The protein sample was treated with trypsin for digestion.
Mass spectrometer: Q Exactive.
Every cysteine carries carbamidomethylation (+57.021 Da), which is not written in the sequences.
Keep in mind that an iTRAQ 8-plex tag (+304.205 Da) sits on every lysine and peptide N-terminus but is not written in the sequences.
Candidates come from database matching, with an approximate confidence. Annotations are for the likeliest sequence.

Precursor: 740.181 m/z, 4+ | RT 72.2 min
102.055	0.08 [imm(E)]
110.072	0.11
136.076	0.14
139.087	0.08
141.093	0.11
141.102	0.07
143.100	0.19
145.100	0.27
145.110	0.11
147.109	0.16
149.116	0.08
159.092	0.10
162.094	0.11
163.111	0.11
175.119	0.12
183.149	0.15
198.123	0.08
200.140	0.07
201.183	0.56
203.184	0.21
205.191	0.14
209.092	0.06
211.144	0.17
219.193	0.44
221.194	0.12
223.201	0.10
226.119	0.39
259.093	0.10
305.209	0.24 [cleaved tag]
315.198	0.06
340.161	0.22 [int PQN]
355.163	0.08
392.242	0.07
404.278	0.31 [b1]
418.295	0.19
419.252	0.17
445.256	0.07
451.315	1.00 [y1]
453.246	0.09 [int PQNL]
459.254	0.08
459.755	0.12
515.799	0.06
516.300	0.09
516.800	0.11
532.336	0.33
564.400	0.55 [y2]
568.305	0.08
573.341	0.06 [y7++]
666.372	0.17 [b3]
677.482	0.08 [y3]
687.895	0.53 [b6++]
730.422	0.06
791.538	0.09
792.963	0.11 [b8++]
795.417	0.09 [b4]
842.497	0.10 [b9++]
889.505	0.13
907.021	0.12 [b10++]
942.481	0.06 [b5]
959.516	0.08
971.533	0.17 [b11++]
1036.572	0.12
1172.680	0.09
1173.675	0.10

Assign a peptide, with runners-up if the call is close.
VFDEFKPLVEEPQNLIK 0.99

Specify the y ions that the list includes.
y1, y2, y3 and y7.